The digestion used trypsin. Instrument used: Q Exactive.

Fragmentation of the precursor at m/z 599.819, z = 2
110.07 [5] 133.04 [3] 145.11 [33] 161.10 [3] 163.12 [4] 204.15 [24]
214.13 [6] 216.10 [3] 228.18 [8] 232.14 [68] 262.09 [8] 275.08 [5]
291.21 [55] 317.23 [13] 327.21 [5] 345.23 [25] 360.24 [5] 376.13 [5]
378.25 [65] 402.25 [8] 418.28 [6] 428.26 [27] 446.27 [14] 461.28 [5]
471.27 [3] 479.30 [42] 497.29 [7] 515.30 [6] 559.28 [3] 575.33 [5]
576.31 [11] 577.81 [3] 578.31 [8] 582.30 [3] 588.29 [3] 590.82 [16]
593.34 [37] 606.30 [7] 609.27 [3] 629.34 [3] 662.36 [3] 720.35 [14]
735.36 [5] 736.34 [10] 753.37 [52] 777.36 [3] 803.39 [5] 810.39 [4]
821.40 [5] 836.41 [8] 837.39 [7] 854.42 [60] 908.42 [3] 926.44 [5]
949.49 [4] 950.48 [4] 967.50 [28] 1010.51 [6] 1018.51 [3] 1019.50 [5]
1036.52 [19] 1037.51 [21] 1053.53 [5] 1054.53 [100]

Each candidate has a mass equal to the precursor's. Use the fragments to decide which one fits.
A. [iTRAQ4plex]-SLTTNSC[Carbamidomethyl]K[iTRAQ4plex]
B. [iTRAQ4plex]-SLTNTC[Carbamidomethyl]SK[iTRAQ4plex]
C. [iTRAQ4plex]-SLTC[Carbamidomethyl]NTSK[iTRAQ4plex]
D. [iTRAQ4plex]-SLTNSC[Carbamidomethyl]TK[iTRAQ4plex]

It's C: [iTRAQ4plex]-SLTC[Carbamidomethyl]NTSK[iTRAQ4plex].

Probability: 0.99
Assignments:
- immonium C(cam), 133.04
- cleaved tag, 145.11
- a1, 204.15
- internal NT, 216.10
- b1, 232.14
- internal TC[Carbamidomethyl], 262.09
- internal C[Carbamidomethyl]N, 275.08
- y1, 291.21
- a2, 317.23
- b2-H2O, 327.21
- b2, 345.23
- y2-H2O, 360.24
- internal TC[Carbamidomethyl]N, 376.13
- y2, 378.25
- a3, 418.28
- b3-H2O, 428.26
- b3, 446.27
- y3-H2O, 461.28
- y3, 479.30
- y4-H2O, 575.33
- y4-NH3, 576.31
- a4, 578.31
- b4-H2O, 588.29
- precursor-H2O++, 590.82
- y4, 593.34
- b4, 606.30
- b5, 720.35
- y5-H2O, 735.36
- y5-NH3, 736.34
- y5, 753.37
- b6-H2O, 803.39
- b6, 821.40
- y6-H2O, 836.41
- y6-NH3, 837.39
- y6, 854.42
- b7, 908.42
- y7-H2O, 949.49
- y7-NH3, 950.48
- y7, 967.50